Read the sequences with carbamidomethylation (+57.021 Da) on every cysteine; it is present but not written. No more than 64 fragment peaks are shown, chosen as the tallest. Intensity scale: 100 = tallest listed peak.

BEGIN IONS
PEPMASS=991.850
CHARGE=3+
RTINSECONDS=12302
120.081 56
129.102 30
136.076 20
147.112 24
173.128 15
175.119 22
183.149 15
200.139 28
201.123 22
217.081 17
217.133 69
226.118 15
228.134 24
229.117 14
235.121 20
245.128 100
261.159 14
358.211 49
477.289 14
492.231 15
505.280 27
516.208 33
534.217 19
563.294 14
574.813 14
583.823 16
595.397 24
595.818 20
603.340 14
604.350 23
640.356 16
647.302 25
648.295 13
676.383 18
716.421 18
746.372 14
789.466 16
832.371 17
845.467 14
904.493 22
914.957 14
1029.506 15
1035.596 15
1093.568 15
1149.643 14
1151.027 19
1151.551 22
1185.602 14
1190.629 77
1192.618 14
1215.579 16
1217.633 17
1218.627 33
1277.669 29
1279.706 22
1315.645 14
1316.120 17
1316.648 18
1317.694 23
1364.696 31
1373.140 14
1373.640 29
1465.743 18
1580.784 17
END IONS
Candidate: PFIFVPHISQLLDTSSPTFELEDLVK via the M+1 peak - 75%; alternatively PFIFVPHISQ(deam)LLDTSSPTFELEDLVK - 15%
A deamidated peptide is hard to tell from a heavier isotope of the unmodified one.
Source protein: Secernin-3 (SCRN3, Q0VDG4); Position in protein: 311-336; Species: Homo sapiens; Precursor neutral mass: 2972.528 Da (M+1 peak)
Fragment assignments under the best match:
y1 147.112
y5 603.340
y6 716.421
y7 845.467
y9 1093.568
y10 1190.629
y10^2 595.818
y11 1277.669
y12 1364.696
y13 1465.743
y14 1580.784
b2 245.128
b3 358.211
b4 505.280
b5 604.350
b10^2 583.823
b11 1279.706
b11^2 640.356
b21^2 1185.602
y1-H2O 129.102
b10-H2O^2 574.813
a2 217.133
a4 477.289
internal IS-CO 173.128
internal IS 201.123
internal DT 217.081
internal LD 229.117
internal PH 235.121
internal FI 261.159
internal PHISQ 563.294
imm F 120.081

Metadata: In terms of species, the sample is from Homo sapiens. Recorded for this sample: run type: fraction series; strain: HEK293; material: cells; dose: 250 µg peptide; fraction: 02. The digestion used trypsin. Fragmentation mode: HCD.